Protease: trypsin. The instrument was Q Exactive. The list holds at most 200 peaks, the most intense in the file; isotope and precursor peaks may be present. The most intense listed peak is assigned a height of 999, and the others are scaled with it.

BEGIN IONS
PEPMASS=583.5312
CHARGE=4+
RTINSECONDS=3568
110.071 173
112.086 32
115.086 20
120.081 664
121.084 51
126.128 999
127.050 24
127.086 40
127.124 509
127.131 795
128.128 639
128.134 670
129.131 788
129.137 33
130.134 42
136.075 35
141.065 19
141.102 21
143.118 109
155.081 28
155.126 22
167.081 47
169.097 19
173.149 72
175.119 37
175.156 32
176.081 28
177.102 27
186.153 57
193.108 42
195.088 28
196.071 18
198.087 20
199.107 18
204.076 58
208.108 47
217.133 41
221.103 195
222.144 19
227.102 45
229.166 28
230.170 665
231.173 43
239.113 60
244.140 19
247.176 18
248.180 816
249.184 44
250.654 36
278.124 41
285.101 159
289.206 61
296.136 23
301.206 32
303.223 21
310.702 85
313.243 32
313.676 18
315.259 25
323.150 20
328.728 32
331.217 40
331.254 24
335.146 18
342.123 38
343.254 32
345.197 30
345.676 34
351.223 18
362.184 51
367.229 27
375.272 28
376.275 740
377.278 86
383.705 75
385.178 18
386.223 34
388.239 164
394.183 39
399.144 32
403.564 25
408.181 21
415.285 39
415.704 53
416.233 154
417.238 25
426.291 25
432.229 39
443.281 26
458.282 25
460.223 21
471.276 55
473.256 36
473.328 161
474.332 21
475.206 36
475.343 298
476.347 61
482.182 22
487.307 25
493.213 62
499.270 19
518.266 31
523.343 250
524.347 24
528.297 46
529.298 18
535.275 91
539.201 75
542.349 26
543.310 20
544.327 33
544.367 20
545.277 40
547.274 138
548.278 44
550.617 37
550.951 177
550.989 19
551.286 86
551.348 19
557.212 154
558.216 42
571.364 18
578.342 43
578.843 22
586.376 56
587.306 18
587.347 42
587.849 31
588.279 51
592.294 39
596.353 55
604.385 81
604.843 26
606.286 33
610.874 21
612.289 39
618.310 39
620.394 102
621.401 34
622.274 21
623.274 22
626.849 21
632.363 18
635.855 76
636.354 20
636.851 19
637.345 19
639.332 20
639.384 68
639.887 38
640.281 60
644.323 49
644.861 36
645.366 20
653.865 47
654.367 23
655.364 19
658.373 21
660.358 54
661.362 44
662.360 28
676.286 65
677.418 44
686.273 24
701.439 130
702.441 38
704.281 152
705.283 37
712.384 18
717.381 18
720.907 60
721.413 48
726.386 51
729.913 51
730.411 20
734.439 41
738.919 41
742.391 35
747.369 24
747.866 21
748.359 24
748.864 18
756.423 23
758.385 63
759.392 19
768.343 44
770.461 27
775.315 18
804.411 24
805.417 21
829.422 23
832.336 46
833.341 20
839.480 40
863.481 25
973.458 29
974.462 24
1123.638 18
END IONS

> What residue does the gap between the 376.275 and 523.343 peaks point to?
The separation is 147.068, consistent with phenylalanine (F) at residue mass 147.068.

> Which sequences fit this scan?
#1 (+229.16)-TGM(+15.99)GS(+79.97)GS(+79.97)AGK(+229.16)EGGPFK(+229.16)	0.99

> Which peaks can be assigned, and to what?
120.08 Imm-F
121.08 Imm-F iso1
126.13 reporter ion
127.12 reporter ion
127.13 reporter ion
128.13 reporter ion
128.13 reporter ion
129.13 reporter ion
129.14 reporter ion
130.13 reporter ion
230.17 intact tag
231.17 intact tag iso1
303.22 a1+
310.70 y3++
331.22 b1+
376.28 y1+
377.28 y1+ iso1
388.24 b2+
471.28 b3-CH4SO+
523.34 y2+
524.35 y2+ iso1
528.30 b4-CH4SO+
529.30 b4-CH4SO+ iso1
535.28 b3+
544.33 int(GK(+229.16)E)
592.29 b4+
610.87 y7++
620.39 y3+
621.40 y3+ iso1
639.38 y8++
639.89 y8++ iso1
677.42 y4+
734.44 y5+
863.48 y6+

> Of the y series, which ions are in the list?
y1, y2, y3, y4, y5, y6, y7 and y8.

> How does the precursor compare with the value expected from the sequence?
The theoretical m/z is 583.5320, which gives an error of -1.3 ppm.

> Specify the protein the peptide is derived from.
C2 domain-containing protein 5 (C2CD5, Q86YS7), residues 317 to 332.

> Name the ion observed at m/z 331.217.
m/z 331.217, ion b1+, the first residue (T), charge 1+.